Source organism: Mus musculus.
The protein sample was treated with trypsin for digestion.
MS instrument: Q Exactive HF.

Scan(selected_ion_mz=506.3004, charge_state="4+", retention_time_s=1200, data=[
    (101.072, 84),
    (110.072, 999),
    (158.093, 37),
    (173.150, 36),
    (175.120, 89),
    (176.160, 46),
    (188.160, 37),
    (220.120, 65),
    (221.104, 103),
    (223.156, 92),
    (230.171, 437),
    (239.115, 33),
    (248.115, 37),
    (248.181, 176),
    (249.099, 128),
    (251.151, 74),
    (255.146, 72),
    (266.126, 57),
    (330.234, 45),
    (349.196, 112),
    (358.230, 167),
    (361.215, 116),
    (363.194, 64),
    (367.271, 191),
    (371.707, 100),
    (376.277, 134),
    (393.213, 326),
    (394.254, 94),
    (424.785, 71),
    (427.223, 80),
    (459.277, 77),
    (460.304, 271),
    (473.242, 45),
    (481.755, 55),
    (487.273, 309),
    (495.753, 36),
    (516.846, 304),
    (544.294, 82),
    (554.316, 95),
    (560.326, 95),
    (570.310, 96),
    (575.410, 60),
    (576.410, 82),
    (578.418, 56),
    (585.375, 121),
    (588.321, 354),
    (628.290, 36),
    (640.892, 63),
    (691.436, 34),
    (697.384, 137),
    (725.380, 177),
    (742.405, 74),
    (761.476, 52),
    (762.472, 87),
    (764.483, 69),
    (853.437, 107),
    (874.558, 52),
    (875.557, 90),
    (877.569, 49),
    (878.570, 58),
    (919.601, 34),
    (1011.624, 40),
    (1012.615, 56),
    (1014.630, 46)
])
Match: (+229.16)-QETHQHLADK(+229.16)K(+229.16)
Certainty: 0.99
Modifications: a TMT 6/10/11-plex tag on the N-terminus, a TMT 6/10/11-plex tag on K10 and a TMT 6/10/11-plex tag on K11
Chemical formula: C80[13C]12H151N22[15N]3O25
Matched intensity: 64%
Neutral mass: 2021.172 Da
Order not fixed by the main ion series: none
Peak identities:
mz,ion
101.072,imm(Q)
110.072,imm(H)
221.104,internal TH-H2O
223.156,internal HL-CO
230.171,tag ion
239.115,internal TH
251.151,internal HL
266.126,internal HQ
330.234,a1
358.230,b1
363.194,b4^2
367.271,y2^2
376.277,y1
424.785,y3^2
427.223,b5^2
459.277,a2
460.304,y4^2
487.273,b2
495.753,b6^2
516.846,y5^2
560.326,a3
570.310,b3-H2O
585.375,y6^2
588.321,b3
640.892,y7-NH3^2
697.384,a4
725.380,b4
853.437,b5
919.601,y4